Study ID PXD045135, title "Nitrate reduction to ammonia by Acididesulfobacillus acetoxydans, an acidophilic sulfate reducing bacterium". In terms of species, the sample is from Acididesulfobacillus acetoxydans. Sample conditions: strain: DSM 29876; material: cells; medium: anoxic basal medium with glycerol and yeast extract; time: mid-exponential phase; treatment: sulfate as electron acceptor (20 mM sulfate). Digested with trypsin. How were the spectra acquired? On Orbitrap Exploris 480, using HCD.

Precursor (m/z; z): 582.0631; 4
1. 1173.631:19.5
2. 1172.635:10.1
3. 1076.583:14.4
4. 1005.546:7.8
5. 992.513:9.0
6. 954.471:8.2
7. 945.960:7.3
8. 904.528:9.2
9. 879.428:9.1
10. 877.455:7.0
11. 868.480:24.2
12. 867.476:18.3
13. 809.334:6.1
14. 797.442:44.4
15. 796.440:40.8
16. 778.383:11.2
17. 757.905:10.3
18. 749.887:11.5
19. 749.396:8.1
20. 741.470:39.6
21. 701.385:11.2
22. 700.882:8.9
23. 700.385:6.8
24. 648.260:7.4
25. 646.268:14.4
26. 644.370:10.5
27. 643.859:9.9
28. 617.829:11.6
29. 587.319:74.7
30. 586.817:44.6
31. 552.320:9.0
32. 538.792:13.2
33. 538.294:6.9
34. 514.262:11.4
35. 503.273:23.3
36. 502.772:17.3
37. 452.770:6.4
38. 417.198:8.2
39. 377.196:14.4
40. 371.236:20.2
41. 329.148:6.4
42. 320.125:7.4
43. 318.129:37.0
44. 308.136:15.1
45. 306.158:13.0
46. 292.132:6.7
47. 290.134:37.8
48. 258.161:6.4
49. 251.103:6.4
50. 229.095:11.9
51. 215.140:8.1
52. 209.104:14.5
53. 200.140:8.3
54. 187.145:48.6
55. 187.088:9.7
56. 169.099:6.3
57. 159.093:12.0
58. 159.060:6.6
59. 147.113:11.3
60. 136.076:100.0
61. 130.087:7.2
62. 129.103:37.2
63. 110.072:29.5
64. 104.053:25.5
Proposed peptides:
1. TLSDHPVELVSAGDYPEVLRK 0.90
Modified residues: none; Matched intensity: 35%; Cleavages seen: 9 of 20; Protein: Glycine--tRNA ligase beta subunit (glyS, A0A8S0VYY1); Protein's organism: Acididesulfobacillus acetoxydans
Identified fragments: Imm-H = 110.07; y1-H2O = 129.10; y1-NH3 = 130.09; Imm-Y = 136.08; y1 = 147.11; a2 = 187.15; y3-NH3²⁺ = 200.14; b2 = 215.14; y6²⁺ = 371.24; b4 = 417.20; y7²⁺ = 452.77; y9²⁺ = 538.79; y11²⁺ = 617.83; y6 = 741.47; b8 = 879.43; y7 = 904.53; b9 = 992.51; y9 = 1076.58
Likely co-fragmented peptide: MWVNDYNNLPAHAPFGGYKK (4+), giving b2 = 318.13; y5 = 552.32; b5 = 646.27; y7 = 796.44; b6 = 809.33; y8 = 867.48; y11 = 1172.64